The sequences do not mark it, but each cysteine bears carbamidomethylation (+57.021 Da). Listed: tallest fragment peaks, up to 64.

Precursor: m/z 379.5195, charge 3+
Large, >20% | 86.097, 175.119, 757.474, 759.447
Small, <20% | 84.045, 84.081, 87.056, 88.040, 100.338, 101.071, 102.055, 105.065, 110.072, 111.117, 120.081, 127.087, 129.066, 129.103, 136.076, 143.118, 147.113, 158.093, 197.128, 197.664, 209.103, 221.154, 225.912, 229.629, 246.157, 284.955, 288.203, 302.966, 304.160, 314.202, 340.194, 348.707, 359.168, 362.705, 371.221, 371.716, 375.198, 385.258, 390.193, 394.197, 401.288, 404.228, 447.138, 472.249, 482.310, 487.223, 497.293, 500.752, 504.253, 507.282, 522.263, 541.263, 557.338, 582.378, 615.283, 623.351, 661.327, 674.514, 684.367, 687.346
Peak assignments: 84.045 [immonium E-H2O], 87.056 [a1], 101.071 [immonium Q], 102.055 [immonium E], 120.081 [immonium F], 158.093 [y1-NH3], 175.119 [y1], 246.157 [y2], 375.198 [y3], 390.193 [y6(2+)], 487.223 [b4], 504.253 [y4-H2O], 522.263 [y4], 615.283 [b5]
Proposed peptide: NRSEQFEAR
Reliability: very high
Molecular formula: C46H73N17O17
Calculated monoisotopic mass: 1135.5370 Da
From protein: Phosphoribosylformylglycinamidine synthase (purL, Q9HXN2)
Protein positions: 1163-1171
Species: Pseudomonas aeruginosa
Residues whose order the peaks leave open: N1-S3

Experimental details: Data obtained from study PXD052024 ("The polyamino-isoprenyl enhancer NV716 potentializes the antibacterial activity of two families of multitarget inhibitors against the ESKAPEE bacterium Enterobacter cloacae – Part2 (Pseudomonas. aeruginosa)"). Species: Pseudomonas aeruginosa BWHPSA046. The sample: strain: PAO1; material: total cell lysate; extract: streptavidin enrichment of desthiobiotin-clicked proteins. The proteins were cleaved with trypsin. Data were collected on Q Exactive Plus. The software merged each recognised isotope cluster into one peak at charge 1.